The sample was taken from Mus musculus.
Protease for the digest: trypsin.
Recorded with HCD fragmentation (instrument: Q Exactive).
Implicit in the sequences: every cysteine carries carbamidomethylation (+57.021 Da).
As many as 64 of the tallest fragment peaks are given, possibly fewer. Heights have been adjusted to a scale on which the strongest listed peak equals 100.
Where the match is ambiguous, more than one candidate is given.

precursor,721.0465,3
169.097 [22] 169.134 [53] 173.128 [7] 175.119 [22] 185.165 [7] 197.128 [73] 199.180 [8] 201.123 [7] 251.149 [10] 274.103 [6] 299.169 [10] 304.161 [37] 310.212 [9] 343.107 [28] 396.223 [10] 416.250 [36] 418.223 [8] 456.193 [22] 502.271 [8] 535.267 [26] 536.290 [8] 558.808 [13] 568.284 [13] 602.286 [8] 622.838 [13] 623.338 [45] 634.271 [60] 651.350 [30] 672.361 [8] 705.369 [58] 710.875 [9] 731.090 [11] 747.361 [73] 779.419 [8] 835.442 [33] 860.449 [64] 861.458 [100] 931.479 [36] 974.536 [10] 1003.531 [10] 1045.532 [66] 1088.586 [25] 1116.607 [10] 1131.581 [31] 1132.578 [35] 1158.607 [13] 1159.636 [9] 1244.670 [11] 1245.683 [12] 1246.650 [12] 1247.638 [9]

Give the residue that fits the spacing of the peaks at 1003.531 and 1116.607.
The match is leucine or isoleucine (L/I): gap 113.076, residue mass 113.084.

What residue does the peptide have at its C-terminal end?
Arginine (R).

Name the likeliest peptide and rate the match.
HLDK(+114.04)NLPAINALISQDER (confident, 99%)

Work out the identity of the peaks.
  747.361 y6
  1045.532 y9
  860.449 y7
  634.271 y5
  304.161 y2
  931.479 y8
  835.442 b6
  651.350 b11^2
  175.119 y1
  1158.607 y10
  558.808 b9^2
  1003.531 b8
  396.223 internal NLPA
  1116.607 b9
  299.169 internal AIN
  251.149 b2
  502.271 b8^2
  418.223 b6^2

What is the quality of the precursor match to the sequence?
Error in ppm: -5.1 (calculated m/z 721.0502).

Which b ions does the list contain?
b2, b6, b8, b9 and b11.

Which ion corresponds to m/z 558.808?
m/z 558.808 is due to b9^2, that is, the first 9 residues (HLDKNLPAI), charge 2+.